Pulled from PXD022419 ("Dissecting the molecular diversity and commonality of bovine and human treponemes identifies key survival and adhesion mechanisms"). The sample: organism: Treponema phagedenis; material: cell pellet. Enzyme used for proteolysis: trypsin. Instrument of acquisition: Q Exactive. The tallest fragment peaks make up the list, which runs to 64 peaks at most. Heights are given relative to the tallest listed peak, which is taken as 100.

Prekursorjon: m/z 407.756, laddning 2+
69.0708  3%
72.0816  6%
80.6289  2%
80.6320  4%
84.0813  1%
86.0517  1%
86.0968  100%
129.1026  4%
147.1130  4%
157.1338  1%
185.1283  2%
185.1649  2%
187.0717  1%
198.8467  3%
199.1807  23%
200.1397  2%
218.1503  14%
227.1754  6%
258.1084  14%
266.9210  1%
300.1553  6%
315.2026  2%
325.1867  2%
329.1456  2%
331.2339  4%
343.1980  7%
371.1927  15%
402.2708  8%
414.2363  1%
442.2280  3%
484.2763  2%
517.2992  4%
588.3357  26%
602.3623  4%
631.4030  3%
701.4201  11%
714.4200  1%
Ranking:
1. ILADAIAK (50%)
2. IIADAIAK (50%)
Mass alone cannot separate the I and L versions.
Measured neutral mass: 813.497 Da
Annotation for the first candidate: 86.0968 (imm. L/I), 588.3357 (y6), 199.1807 (a2), 371.1927 (int LADA), 258.1084 (int ADA), 218.1503 (y2), 701.4201 (y7), 402.2708 (y4), 300.1553 (int LAD), 227.1754 (b2), 331.2339 (y3), 147.1130 (y1), 517.2992 (y5), 129.1026 (y1-H2O), 200.1397 (y2-H2O), 185.1283 (int LA), 484.2763 (b5), 84.0813 (imm. K-NH3), 157.1338 (int LA-CO), 187.0717 (int AD)